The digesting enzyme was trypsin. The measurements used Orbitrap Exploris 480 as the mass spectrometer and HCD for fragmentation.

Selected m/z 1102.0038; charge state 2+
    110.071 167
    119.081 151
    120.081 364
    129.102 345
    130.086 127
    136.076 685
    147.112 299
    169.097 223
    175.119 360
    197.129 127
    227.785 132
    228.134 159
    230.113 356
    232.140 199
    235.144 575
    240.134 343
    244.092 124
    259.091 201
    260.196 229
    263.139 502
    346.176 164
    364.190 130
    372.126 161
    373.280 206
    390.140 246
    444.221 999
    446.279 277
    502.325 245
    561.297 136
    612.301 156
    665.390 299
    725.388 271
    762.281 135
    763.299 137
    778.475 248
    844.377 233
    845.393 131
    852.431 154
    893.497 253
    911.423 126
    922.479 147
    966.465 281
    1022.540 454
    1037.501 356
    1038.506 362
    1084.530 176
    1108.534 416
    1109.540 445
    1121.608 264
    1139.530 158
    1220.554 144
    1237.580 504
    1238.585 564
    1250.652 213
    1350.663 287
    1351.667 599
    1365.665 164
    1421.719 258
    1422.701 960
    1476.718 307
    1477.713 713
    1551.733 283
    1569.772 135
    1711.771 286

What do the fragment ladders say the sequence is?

The precursor appears at m/z 1102.0038 with charge 2+; its neutral mass is 2201.993 Da.

y series, C-terminal residue first, counted from water plus a proton (19.018):
y1 147.112: +128.094 = K
y2 260.196: +113.084 = L/I
y3 373.280: +113.084 = L/I
y4 502.325: +129.045 = E
y5 665.390: +163.065 = Y
y6 778.475: +113.085 = L/I
y7 893.497: +115.022 = D
y8 1022.540: +129.043 = E
y9 1121.608: +99.068 = V
y10 1250.652: +129.044 = E
y11 1365.665: +115.013 = D
y12 1422.701: +57.036 = G
y13 1551.733: +129.032 = E
y14 1711.771: +160.038 = C(+57.02)
Between the last y ion and the whole peptide (MH+): 491.23 = residues left unassigned

b series, reading in from the N-terminus, initial value a proton (1.007):
b2 263.139: +262.132 = tentatively V + Y, order unknown
b3 364.190: +101.051 = T

Across the two ladders, b 364.190 to the complement of y 1711.771: 128.05 = Q

Reading, N- to C-terminus: [262.132 Da]TQC(cam)EGDEVEDLYELLK (unresolved stretches are given as masses). I and L are not distinguished.

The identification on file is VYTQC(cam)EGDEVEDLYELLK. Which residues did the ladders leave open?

- VY: calculated 262.132, observed 262.132
Total: 2202.004 Da calculated, 2201.993 Da from the precursor.

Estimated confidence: very high, 99%
What each peak is:
y1	147.112
y2	260.196
y3	373.280
y4	502.325
y5	665.390
y6	778.475
y7	893.497
y8	1022.540
y9	1121.608
y10	1250.652
y11	1365.665
y12	1422.701
y13	1551.733
y14	1711.771
b2	263.139
b3	364.190
y1-H2O	129.102
y1-NH3	130.086
y15-H2O²⁺	911.423
b3-H2O	346.176
b6-H2O	763.299
a2	235.144
Y immonium	136.076